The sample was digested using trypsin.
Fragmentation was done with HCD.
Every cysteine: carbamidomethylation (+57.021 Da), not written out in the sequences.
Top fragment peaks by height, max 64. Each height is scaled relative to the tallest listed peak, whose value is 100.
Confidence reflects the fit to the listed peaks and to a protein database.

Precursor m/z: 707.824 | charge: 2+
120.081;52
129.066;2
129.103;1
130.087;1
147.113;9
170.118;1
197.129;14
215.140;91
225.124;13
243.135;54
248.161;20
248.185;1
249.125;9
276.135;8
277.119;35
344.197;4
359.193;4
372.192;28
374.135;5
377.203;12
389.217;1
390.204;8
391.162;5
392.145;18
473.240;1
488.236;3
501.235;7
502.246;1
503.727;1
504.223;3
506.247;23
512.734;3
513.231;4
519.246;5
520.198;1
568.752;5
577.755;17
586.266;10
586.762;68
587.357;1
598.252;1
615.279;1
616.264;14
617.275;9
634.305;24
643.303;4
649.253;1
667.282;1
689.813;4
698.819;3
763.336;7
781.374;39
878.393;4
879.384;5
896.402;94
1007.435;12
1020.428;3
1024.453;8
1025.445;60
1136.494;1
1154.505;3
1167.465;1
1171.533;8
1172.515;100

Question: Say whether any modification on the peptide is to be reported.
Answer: Yes. The peptide carries the following: deamidation on Q4.

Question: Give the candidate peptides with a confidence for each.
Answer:
#1 EIFQ(deam)DFQEETK	near certain, 99%

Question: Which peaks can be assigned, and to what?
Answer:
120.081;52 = F immonium
129.066;2 = unassigned
129.103;1 = y1-H2O
130.087;1 = y1-NH3
147.113;9 = y1
170.118;1 = unassigned
197.129;14 = unassigned
215.140;91 = a2
225.124;13 = b2-H2O
243.135;54 = b2
248.161;20 = y2
248.185;1 = unassigned
249.125;9 = int. FQ(deam)-CO
276.135;8 = int. FQ
277.119;35 = int. FQ(deam)
344.197;4 = unassigned
359.193;4 = y3-H2O
372.192;28 = b3-H2O
374.135;5 = unassigned
377.203;12 = y3
389.217;1 = unassigned
390.204;8 = b3
391.162;5 = int. DFQ
392.145;18 = int. FQ(deam)D
473.240;1 = unassigned
488.236;3 = y4-H2O
501.235;7 = b4-H2O
502.246;1 = unassigned
503.727;1 = unassigned
504.223;3 = y8-H2O²⁺
506.247;23 = y4
512.734;3 = unassigned
513.231;4 = y8²⁺
519.246;5 = b4
520.198;1 = unassigned
568.752;5 = unassigned
577.755;17 = y9-H2O²⁺
586.266;10 = unassigned
586.762;68 = y9²⁺
587.357;1 = unassigned
598.252;1 = unassigned
615.279;1 = unassigned
616.264;14 = b5-H2O
617.275;9 = y5-NH3
634.305;24 = y5
643.303;4 = y10²⁺
649.253;1 = unassigned
667.282;1 = unassigned
689.813;4 = unassigned
698.819;3 = p-H2O²⁺
763.336;7 = b6-H2O
781.374;39 = y6
878.393;4 = y7-H2O
879.384;5 = y7-NH3
896.402;94 = y7
1007.435;12 = y8-H2O
1020.428;3 = b8-H2O
1024.453;8 = unassigned
1025.445;60 = y8
1136.494;1 = unassigned
1154.505;3 = y9-H2O
1167.465;1 = unassigned
1171.533;8 = unassigned
1172.515;100 = y9

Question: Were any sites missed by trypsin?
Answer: Count: 0.

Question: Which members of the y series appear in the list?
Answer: y1, y2, y3, y4, y5, y6, y7, y8, y9 and y10.